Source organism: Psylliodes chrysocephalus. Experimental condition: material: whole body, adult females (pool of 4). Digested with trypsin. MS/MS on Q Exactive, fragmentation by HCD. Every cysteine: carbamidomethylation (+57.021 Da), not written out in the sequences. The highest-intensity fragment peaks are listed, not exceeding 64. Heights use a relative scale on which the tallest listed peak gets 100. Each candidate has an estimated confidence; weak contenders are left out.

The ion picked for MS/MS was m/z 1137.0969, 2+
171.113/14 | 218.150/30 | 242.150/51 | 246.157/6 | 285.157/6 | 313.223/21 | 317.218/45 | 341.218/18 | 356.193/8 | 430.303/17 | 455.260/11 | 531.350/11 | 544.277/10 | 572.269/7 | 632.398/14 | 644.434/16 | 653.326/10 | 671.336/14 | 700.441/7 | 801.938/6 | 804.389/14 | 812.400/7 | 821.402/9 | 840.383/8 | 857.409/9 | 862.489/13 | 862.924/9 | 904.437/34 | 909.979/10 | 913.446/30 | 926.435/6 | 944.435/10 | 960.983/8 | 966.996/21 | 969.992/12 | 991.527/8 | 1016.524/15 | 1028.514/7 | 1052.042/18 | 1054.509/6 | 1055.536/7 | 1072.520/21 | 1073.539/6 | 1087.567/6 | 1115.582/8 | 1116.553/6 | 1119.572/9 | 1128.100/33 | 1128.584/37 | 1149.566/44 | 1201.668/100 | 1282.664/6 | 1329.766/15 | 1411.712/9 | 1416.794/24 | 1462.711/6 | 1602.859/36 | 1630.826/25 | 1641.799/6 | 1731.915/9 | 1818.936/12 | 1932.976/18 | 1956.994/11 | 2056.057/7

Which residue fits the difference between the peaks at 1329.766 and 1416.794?
The spacing comes out at 87.028. That corresponds to serine (S), residue mass 87.032.

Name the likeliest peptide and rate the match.
VAAVNSEGESKPLETETTIVAK 0.99

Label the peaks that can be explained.
1201.67 -> y11, 242.15 -> b3, 317.22 -> y3, 1128.58 -> prec-NH3^2, 1602.86 -> y15, 1128.10 -> prec-H2O^2, 913.45 -> b18-H2O^2, 218.15 -> y2, 1416.79 -> y13, 967.00 -> y18^2, 313.22 -> a4, 1072.52 -> b11, 1932.98 -> y18, 341.22 -> b4, 1052.04 -> y20^2, 430.30 -> y4, 1016.52 -> y19^2, 1329.77 -> y12, 632.40 -> y6, 171.11 -> b2, 671.34 -> b7, 862.49 -> y8, 969.99 -> b19-H2O^2, 1818.94 -> y17, 1956.99 -> b19, 455.26 -> b5, 531.35 -> y5, 944.44 -> b10, 909.98 -> y17^2, 653.33 -> b7-H2O, 857.41 -> b9, 1731.92 -> y16, 1411.71 -> b14, 821.40 -> b16^2, 862.92 -> b17-H2O^2, 991.53 -> y9, 356.19 -> int AAVN, 840.38 -> b9-NH3, 812.40 -> b16-H2O^2, 2056.06 -> b20, 1055.54 -> b21-NH3^2, 285.16 -> int AVN, 1641.80 -> b16, 1054.51 -> b11-H2O, 1282.66 -> b13, 1087.57 -> y21^2, 801.94 -> y15^2

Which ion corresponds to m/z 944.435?
The ion at m/z 944.435 is b10, corresponding to the first 10 residues (VAAVNSEGES), charge 1+.

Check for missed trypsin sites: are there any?
Missed sites: 0.

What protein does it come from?
non-specific serine/threonine protein kinase (PSYICH_LOCUS4557, A0A9P0CR31), residues 4809 to 4830.

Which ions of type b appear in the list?
b2, b3, b4, b5, b7, b9, b10, b11, b13, b14, b16, b19 and b20.